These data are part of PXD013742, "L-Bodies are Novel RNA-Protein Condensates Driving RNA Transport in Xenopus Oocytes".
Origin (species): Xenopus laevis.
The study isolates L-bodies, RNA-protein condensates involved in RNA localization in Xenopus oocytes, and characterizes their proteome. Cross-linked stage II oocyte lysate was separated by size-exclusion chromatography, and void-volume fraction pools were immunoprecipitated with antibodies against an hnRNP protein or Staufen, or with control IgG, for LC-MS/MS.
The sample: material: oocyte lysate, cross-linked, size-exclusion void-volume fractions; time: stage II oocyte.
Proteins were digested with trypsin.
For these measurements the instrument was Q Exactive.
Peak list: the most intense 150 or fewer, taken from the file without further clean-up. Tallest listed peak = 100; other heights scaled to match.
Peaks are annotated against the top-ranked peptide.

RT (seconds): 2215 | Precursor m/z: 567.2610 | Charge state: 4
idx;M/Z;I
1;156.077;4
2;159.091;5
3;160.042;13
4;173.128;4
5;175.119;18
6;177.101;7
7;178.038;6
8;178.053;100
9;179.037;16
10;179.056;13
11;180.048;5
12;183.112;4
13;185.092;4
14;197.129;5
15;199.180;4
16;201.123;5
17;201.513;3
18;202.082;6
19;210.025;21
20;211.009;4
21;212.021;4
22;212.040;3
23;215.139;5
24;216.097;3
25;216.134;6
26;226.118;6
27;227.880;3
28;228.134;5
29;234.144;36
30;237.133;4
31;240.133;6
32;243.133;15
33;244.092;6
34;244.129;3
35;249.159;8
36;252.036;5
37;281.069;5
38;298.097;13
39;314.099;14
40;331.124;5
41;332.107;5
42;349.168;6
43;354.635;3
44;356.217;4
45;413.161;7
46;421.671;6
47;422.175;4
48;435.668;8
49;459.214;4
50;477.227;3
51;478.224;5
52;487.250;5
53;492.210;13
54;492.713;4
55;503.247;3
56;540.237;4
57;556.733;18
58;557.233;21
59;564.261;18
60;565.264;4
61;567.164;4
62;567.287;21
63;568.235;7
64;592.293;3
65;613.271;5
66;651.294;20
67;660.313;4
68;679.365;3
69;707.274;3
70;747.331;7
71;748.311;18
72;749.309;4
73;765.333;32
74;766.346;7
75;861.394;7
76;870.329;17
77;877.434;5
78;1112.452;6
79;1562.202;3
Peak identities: y2 = 234.144, y7 = 765.333, b9^2 isotope = 557.233, y6 = 651.294, b9^2 = 556.733, y5 = 564.261, y7-NH3 = 748.311, b7 = 870.329, b2 = 298.097, b8^2 = 492.210, b7^2 = 435.668, y7-H2O = 747.331, y8-NH3 = 861.394, b9 = 1112.452, y3 = 349.168, y2-H2O = 216.134, b10^2 = 613.271, y15^2 = 877.434, internal-SQD = 331.124, b8^2 isotope = 492.713, y7-NH3 isotope = 749.309, internal-LEL = 356.217, y4-H2O = 459.214, y5 isotope = 565.264, y4 = 477.227, b6 = 707.274
Candidate peptides:
1. C[+57.0215]HSQHGYLELYLNSSQDSK [99%]
Modifications: carbamidomethylation on C1; Chemical formula: C96H144N28O34S; Precursor error: +1.3 ppm; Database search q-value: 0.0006; Order not fixed by the main ion series: C1-H2, S3-Q4, H5-G6, Y11-L12, S18-K19